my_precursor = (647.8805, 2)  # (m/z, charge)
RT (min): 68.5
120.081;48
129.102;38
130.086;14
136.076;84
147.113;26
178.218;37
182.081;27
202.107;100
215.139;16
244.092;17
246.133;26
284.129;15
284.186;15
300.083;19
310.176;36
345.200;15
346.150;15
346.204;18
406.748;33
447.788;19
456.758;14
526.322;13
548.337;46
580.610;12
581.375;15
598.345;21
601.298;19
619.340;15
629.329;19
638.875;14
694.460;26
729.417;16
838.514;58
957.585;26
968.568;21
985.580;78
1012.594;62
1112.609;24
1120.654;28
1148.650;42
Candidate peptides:
#1 TRLPLISGFYK, almost certain
Molecular formula: C62H99N15O15; Precursor mass error: +1.5 ppm; Explained intensity: 46%; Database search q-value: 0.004; Species: Homo sapiens; Precursor neutral mass: 1293.746 Da; Order not shown by the fragments: T1-L5, S7-G8
Peaks accounted for: 120.081 = Imm-F, 129.102 = y1-18, 130.086 = y1-17, 136.076 = Imm-Y, 147.113 = y1, 310.176 = y2, 581.375 = b5, 601.298 = y5, 638.875 = p-18^2+, 694.460 = b6, 838.514 = b8, 957.585 = a9, 985.580 = b9, 1120.654 = a10, 1148.650 = b10

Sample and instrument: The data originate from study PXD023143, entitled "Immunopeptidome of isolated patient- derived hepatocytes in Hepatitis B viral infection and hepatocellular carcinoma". The sample derives from Homo sapiens. Sample conditions: extract: HLA-I bound peptides (immunoprecipitation). The workflow contained no protease digestion step. Run on Orbitrap Fusion Lumos, fragmented with HCD.